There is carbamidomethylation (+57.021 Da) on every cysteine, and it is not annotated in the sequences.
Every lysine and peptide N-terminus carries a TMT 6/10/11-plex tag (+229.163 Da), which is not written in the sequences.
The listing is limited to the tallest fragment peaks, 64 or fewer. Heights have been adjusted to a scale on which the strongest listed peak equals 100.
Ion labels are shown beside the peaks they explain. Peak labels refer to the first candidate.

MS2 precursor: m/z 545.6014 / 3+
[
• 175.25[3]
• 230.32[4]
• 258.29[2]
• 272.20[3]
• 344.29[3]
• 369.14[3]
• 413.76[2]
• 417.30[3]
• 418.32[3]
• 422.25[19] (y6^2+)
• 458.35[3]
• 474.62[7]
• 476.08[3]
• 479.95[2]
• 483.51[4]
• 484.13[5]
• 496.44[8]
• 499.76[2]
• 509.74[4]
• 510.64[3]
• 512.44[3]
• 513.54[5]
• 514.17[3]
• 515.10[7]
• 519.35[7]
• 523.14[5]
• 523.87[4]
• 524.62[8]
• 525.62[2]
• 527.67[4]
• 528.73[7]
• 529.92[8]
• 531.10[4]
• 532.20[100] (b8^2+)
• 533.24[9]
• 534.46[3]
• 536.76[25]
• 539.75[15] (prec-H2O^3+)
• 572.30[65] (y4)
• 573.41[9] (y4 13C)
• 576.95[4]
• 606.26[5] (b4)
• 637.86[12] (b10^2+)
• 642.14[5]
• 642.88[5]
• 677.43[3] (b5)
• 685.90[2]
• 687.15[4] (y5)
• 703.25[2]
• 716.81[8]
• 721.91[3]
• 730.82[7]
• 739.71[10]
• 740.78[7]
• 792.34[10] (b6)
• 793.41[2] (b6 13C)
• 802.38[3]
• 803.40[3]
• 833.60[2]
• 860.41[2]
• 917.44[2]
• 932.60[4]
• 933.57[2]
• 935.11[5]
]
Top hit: TSMGADRDPNWR
ID confidence: very high, 99%
Alternative assignments: -
Chemical formula: C65[13C]4H108N21[15N]O22S
Bonds covered: 6 of 11
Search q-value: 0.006
Protein match: E3 ubiquitin-protein ligase (PAPYR_3188, A0ABQ8UN07)
Protein positions: 1865-1876
Taxon: Paratrimastix pyriformis
Neutral mass: 1633.782 Da

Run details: Biological source: Paratrimastix pyriformis. The sample: material: cells; tmt channels: differential centrifugation subcellular fractions (LOPIT). The sample was digested using trypsin. The instrument was Orbitrap Fusion, and the fragmentation method was CID. Fragment masses are of low resolution, good to about 0.5 m/z.